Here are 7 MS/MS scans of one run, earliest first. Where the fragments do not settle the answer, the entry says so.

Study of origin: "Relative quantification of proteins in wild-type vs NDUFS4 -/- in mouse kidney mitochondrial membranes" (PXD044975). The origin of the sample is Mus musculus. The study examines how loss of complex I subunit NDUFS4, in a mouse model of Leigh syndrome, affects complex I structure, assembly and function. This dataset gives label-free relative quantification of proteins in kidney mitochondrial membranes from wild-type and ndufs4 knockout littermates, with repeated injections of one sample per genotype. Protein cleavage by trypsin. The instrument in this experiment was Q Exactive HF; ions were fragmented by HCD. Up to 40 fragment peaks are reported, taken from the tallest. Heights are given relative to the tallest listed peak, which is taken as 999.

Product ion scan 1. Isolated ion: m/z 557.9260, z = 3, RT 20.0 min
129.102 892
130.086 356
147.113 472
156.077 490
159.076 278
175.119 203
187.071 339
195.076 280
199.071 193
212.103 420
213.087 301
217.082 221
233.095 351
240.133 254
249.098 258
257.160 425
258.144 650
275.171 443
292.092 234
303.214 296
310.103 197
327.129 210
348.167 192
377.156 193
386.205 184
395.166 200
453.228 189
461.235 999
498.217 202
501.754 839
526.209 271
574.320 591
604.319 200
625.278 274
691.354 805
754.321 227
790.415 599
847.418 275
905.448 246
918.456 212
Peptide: MEQHVEAGSELGEQK (0.99)
Elemental formula: C68H110N20O27S
Backbone bonds with an ion: 8 of 14
Observed mass: 1670.756 Da
Fragment ions: 129.102 -> y1-H2O | 130.086 -> y1-NH3 | 147.113 -> y1 | 233.095 -> a2 | 257.160 -> y2-H2O | 258.144 -> y2-NH3 | 275.171 -> y2 | 377.156 -> internal EQH-H2O | 386.205 -> y3-H2O | 395.166 -> internal EQH | 461.235 -> y4 | 498.217 -> a4 | 526.209 -> b4 | 574.320 -> y5 | 625.278 -> b5 | 754.321 -> b6 | 847.418 -> y8 | 918.456 -> y9

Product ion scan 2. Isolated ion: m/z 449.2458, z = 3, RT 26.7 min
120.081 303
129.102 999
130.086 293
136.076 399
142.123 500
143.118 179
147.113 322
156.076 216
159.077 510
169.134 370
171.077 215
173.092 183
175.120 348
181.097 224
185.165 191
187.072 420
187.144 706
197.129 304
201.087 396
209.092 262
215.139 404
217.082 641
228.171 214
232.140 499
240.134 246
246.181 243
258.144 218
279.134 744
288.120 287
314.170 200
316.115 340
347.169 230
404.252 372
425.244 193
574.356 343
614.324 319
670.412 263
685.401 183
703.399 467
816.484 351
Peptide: ITDAELEAVKEK (0.99)
Elemental formula: C58H100N14O22
Backbone bonds with an ion: 6 of 11
Protein: Solute carrier family 12 member 1 (Slc12a1, P55014)
Location: 1017-1028
Species: Mus musculus
Observed mass: 1344.716 Da
Fragment ions: 129.102 -> y1-H2O | 130.086 -> y1-NH3 | 147.113 -> y1 | 187.144 -> a2 | 197.129 -> b2-H2O | 215.139 -> b2 | 258.144 -> y2-H2O | 288.120 -> internal TDA | 314.170 -> internal AEL | 316.115 -> internal DAE | 404.252 -> y3 | 574.356 -> y5 | 703.399 -> y6 | 816.484 -> y7

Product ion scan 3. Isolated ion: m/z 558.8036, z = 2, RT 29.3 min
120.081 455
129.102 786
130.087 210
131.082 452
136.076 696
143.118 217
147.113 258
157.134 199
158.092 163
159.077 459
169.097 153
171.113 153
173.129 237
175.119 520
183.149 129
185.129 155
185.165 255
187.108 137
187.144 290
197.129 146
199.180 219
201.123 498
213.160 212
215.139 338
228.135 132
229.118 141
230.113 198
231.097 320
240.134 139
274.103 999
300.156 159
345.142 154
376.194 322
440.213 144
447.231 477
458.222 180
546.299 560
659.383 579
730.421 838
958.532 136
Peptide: SADIALVAGGSR (0.99)
Elemental formula: C46H81N15O17
Backbone bonds with an ion: 8 of 11
Protein: Large ribosomal subunit protein uL2m (Mrpl2, Q9D773)
Location: 137-148
Species: Mus musculus
Observed mass: 1115.593 Da
Fragment ions: 131.082 -> a2 | 143.118 -> internal VA-CO | 157.134 -> internal IA-CO | 158.092 -> y1-NH3 | 159.077 -> b2 | 171.113 -> internal VA | 175.119 -> y1 | 185.129 -> internal IA | 185.165 -> internal LV-CO | 201.123 -> internal DI-CO | 213.160 -> internal LV | 228.135 -> internal VAG | 229.118 -> internal DI | 274.103 -> b3 | 300.156 -> internal ADI | 376.194 -> y4 | 440.213 -> b5-H2O | 447.231 -> y5 | 458.222 -> b5 | 546.299 -> y6 | 659.383 -> y7 | 730.421 -> y8 | 958.532 -> y10

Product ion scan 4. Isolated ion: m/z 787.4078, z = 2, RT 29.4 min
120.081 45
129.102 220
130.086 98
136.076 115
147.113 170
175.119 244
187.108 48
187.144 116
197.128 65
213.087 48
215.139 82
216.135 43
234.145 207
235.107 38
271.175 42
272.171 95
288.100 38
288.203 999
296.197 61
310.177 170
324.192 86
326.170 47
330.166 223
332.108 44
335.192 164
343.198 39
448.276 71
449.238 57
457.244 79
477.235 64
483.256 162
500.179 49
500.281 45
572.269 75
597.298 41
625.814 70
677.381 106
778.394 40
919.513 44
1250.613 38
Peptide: [Gln->pyro-Glu]-QLVSDENKTQLTSK (0.99)
Elemental formula: C66H112N18O26
Backbone bonds with an ion: 7 of 13
Protein: Large ribosomal subunit protein uL3m (Mrpl3, Q99N95)
Location: 63-76
Species: Mus musculus
Observed mass: 1572.801 Da
Fragment ions: 129.102 -> y1-H2O | 130.086 -> y1-NH3 | 147.113 -> y1 | 197.128 -> a2 | 216.135 -> y2-H2O | 234.145 -> y2 | 296.197 -> a3 | 324.192 -> b3 | 332.108 -> internal SDE | 335.192 -> y3 | 343.198 -> internal TQL | 448.276 -> y4 | 625.814 -> y11^2 | 677.381 -> y6 | 778.394 -> parent-H2O^2 | 919.513 -> y8 | 1250.613 -> y11

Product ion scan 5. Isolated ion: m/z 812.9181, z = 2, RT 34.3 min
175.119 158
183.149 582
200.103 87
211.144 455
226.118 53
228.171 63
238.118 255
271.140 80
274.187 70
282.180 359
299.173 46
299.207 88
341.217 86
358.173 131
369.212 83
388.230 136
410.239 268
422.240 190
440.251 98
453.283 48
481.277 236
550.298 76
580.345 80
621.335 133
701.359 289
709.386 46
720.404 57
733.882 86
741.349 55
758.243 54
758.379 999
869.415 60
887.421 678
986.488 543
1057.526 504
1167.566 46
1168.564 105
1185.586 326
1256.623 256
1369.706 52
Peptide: unassigned
Observed mass: 1623.822 Da

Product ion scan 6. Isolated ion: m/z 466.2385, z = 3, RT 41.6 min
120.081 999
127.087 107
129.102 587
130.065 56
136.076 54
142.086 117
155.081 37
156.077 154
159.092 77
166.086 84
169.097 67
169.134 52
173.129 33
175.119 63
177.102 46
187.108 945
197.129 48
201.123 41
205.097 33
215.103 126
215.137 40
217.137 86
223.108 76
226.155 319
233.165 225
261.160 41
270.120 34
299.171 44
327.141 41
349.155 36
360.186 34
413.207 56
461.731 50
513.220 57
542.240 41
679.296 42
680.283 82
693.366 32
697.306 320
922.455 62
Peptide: no reliable match
Observed mass: 1395.694 Da

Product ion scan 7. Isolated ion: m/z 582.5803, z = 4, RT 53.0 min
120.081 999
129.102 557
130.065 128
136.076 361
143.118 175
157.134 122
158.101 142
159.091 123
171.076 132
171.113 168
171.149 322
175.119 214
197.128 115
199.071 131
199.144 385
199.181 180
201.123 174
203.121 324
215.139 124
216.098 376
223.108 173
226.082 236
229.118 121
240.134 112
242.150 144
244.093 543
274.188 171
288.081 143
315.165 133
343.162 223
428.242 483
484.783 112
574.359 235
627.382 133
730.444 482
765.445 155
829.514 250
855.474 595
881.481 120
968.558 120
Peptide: NEVAALTAAGKEVMIVGVGEKIK (0.60) or something unlisted (0.40)
Observed mass: 2326.292 Da
Fragment ions: 129.102 -> y1-H2O | 216.098 -> a2 | 226.082 -> b2-H2O | 242.150 -> internal VAA | 244.093 -> b2 | 315.165 -> a3 | 343.162 -> b3 | 574.359 -> y5 | 730.444 -> y7 | 829.514 -> y8